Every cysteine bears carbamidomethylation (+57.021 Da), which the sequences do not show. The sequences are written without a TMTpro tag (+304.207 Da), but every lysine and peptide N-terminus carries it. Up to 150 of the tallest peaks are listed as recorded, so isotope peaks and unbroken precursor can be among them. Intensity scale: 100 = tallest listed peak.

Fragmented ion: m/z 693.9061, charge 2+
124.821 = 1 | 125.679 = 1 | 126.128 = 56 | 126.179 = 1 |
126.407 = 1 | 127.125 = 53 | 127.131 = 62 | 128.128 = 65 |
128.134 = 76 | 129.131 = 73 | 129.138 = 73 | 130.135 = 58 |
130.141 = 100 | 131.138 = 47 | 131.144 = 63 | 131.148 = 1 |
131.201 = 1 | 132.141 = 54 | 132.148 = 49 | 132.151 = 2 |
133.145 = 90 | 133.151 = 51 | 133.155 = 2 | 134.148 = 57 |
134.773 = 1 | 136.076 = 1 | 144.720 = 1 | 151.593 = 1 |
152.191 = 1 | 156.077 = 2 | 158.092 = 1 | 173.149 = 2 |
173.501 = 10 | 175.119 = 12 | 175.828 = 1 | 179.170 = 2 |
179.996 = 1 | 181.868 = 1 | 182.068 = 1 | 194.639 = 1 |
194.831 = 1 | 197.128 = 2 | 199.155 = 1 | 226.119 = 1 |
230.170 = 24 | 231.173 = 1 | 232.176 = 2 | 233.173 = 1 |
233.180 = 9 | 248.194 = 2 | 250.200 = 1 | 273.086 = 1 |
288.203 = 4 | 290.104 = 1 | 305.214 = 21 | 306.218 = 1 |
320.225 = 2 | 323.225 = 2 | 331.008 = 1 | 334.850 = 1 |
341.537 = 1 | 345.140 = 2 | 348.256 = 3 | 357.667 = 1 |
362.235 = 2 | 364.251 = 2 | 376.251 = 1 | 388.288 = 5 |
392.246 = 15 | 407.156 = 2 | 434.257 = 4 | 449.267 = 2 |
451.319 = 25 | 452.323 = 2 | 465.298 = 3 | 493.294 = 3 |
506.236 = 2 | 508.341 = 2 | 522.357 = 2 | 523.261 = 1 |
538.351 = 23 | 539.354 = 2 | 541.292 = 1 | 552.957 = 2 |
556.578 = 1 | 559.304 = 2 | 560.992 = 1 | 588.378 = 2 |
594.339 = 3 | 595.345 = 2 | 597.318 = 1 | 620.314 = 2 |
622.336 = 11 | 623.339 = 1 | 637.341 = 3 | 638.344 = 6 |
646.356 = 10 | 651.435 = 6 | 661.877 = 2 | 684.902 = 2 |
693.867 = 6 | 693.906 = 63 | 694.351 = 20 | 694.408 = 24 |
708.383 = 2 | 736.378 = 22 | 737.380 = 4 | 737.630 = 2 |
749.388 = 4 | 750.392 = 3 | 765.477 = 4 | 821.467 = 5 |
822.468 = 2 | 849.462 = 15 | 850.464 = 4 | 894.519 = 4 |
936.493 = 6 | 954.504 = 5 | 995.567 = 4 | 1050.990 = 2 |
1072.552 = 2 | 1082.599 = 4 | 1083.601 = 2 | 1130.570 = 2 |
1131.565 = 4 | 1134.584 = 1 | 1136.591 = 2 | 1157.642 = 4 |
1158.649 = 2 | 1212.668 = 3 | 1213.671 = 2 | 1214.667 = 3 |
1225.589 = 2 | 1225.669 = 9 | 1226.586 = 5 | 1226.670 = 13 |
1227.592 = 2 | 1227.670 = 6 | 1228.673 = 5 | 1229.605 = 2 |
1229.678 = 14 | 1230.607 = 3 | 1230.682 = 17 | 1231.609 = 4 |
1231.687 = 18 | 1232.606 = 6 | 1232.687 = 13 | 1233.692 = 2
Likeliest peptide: STENISK
Confidence: 0.99
PTMs: only the fixed ones
Calculated mass: 1385.8011 Da
Matched intensity: 78%
Order not shown by the fragments: none
What each peak is:
126.128  reporter
127.125  reporter
127.131  reporter
128.128  reporter
128.134  reporter
129.131  reporter
129.138  reporter
130.135  reporter
130.141  reporter
131.138  reporter
131.144  reporter
131.148  reporter
132.141  reporter
132.148  reporter
132.151  reporter
133.145  reporter
133.151  reporter
133.155  reporter
134.148  reporter
305.214  intact tag
306.218  intact tag isotope
345.140  TEN internal
364.251  a1
392.246  b1
451.319  y1
452.323  y1 isotope
465.298  a2
493.294  b2
538.351  y2
539.354  y2 isotope
594.339  a3
595.345  a3 isotope
622.336  b3
623.339  b3 isotope
651.435  y3
684.902  parent-H2O(2+)
693.906  parent(2+)
694.408  parent(2+) isotope
708.383  a4
736.378  b4
737.380  b4 isotope
765.477  y4
821.467  a5
822.468  a5 isotope
849.462  b5
850.464  b5 isotope
894.519  y5
936.493  b6
995.567  y6

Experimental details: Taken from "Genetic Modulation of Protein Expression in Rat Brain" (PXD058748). The sample derives from Rattus norvegicus. Conditions of this sample: material: whole brain. Cleavage enzyme: trypsin. Acquisition details: instrument Orbitrap Fusion, fragmentation HCD.